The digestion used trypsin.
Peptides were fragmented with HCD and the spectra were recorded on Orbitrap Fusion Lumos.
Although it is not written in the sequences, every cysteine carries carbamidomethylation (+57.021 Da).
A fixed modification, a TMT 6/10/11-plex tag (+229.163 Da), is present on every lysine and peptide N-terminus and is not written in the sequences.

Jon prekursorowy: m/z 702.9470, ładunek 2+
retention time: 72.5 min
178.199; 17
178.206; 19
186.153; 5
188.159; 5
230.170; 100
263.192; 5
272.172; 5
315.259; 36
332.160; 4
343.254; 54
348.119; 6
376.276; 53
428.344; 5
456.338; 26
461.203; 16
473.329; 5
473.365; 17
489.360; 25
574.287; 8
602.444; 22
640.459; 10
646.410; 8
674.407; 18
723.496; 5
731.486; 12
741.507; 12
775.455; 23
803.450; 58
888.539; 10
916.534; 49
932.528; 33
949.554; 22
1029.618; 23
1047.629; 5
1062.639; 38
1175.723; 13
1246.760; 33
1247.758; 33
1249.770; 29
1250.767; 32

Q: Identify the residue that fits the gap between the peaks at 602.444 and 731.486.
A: The spacing of 129.042 matches glutamate (E), whose residue mass is 129.043.

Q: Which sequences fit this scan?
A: {"LPYAELIK": "98%"}

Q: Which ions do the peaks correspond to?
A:
* 230.17 = cleaved tag
* 315.26 = a1
* 332.16 = int. PYA
* 343.25 = b1
* 376.28 = y1
* 461.20 = int. PYAE
* 489.36 = y2
* 574.29 = int. PYAEL
* 602.44 = y3
* 646.41 = a4
* 674.41 = b4
* 731.49 = y4
* 775.46 = a5
* 803.45 = b5
* 888.54 = a6
* 916.53 = b6
* 1029.62 = b7
* 1062.64 = y7

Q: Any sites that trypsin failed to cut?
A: Missed sites: 0.

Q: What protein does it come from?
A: Enpp5 protein (Enpp5, Q5FWJ8), residues 8 to 15.